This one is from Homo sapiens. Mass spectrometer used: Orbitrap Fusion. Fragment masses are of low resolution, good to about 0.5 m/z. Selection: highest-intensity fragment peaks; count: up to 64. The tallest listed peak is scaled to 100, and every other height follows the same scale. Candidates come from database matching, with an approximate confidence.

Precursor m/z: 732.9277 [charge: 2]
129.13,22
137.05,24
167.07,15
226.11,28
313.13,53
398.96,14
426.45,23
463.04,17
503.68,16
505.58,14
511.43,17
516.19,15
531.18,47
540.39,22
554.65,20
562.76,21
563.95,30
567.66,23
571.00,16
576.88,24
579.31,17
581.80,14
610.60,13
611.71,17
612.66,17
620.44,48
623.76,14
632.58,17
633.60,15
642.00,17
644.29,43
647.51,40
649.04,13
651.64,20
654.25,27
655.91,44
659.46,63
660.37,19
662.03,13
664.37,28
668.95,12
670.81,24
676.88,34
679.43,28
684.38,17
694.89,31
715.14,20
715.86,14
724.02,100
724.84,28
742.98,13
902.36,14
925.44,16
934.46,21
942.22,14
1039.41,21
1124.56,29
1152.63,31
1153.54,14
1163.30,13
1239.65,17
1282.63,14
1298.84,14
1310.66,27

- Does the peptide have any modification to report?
  Yes. To report: a heavy SILAC label on R1, a heavy SILAC label on K2, a heavy SILAC label on K6 and a heavy SILAC label on K12.

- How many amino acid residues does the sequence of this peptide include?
  A total of 12 residues.

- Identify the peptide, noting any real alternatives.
  R(+10.01)K(+8.01)LDEK(+8.01)ENLSAK(+8.01)
How sure: confident

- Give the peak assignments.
  724.02 p-18^2, 313.13 y3, 620.44 b10^2, 531.18 b4, 655.91 b11^2, 1152.63 b9, 1124.56 a9, 226.11 y2, 1310.66 b11, 576.88 b9^2, 137.05 y1-18, 540.39 y5, 934.46 y8, 1039.41 b8, 660.37 b5, 1239.65 b10, 925.44 b7, 1153.54 b9 iso1, 581.80 y10^2

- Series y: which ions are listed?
  y2, y3, y5, y8 and y10.

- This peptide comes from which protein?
  SUMO-activating enzyme subunit 2 (UBA2, Q9UBT2), residues 612 to 623.

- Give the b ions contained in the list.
  b4, b5, b7, b8, b9, b10 and b11.

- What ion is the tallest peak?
  That peak, m/z 724.02, is p-18^2: the whole peptide after loss of water.